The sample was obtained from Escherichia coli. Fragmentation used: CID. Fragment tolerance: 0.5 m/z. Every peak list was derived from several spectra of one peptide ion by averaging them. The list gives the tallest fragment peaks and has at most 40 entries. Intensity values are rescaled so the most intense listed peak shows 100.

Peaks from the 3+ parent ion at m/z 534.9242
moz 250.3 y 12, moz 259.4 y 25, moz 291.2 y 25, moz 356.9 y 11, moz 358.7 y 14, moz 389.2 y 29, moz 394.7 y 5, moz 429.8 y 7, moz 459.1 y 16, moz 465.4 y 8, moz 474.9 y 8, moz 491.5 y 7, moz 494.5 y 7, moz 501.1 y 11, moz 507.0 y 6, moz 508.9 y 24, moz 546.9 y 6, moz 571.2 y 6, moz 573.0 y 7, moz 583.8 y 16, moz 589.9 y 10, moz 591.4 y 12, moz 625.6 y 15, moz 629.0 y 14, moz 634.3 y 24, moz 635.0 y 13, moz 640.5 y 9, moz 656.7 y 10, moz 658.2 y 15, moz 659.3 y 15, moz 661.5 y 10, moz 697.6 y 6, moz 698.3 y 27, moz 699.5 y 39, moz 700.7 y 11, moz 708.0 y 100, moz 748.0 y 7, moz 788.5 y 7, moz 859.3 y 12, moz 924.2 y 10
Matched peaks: 389.2 y3, 259.4 y4++, 659.3 y6, 859.3 y8, 459.1 y9++, 634.3 y12++, 708.0 y13++, 571.2 y5-NH3
Leading candidate: GMFSYTGLSAAQVDR (confidence 0.98)
Modifications: none
Formula: C69H107N19O23S
Share of listed intensity explained: 37%
Backbone bonds with an ion: 7 of 14
Organism: Escherichia coli
Order not shown by the fragments: G1-M2, S4-T6, L8-S9, V13-R15